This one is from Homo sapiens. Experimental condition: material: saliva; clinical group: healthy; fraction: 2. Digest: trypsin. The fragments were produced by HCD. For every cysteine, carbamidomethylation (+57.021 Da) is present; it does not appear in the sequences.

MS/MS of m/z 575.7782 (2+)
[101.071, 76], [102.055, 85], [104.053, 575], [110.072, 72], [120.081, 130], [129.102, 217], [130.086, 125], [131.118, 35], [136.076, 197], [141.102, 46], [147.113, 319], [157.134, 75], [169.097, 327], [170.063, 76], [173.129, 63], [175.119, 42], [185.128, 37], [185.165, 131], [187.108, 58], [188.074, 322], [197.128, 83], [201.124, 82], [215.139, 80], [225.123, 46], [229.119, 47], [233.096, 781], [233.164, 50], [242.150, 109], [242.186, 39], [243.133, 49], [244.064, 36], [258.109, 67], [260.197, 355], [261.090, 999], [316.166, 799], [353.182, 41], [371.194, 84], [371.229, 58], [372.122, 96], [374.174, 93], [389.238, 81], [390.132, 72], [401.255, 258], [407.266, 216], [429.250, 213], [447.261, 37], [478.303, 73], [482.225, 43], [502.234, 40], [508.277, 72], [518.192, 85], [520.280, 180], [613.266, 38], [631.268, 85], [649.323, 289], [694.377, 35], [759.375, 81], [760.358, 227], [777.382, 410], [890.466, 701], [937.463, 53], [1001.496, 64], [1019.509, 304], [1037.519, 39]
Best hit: MEIQEMQ[Deamidated]LK (confidence 0.50) / MELQEMQ[Deamidated]LK (confidence 0.50)
Annotation (first sequence): [(147.113, "y1+"), (260.197, "y2+"), (389.238, "y3+"), (520.280, "y4+"), (649.323, "y5+"), (777.382, "y6+"), (890.466, "y7+"), (1019.509, "y8+"), (261.090, "b2+"), (374.174, "b3+"), (502.234, "b4+"), (129.102, "y1-H2O+"), (130.086, "y1-NH3+"), (242.186, "y2-H2O+"), (371.229, "y3-H2O+"), (759.375, "y6-H2O+"), (760.358, "y6-NH3+"), (1001.496, "y8-H2O+"), (613.266, "b5-H2O+"), (233.096, "a2+"), (215.139, "int. EI-CO"), (225.123, "int. EI-H2O"), (242.150, "int. IQ"), (243.133, "int. EI"), (258.109, "int. QE"), (353.182, "int. EIQ-H2O"), (371.194, "int. EIQ"), (372.122, "int. EMQ[Deamidated]-H2O"), (390.132, "int. EMQ[Deamidated]"), (518.192, "int. QEMQ[Deamidated]"), (101.071, "imm(Q)"), (102.055, "imm(E)"), (104.053, "imm(M)")]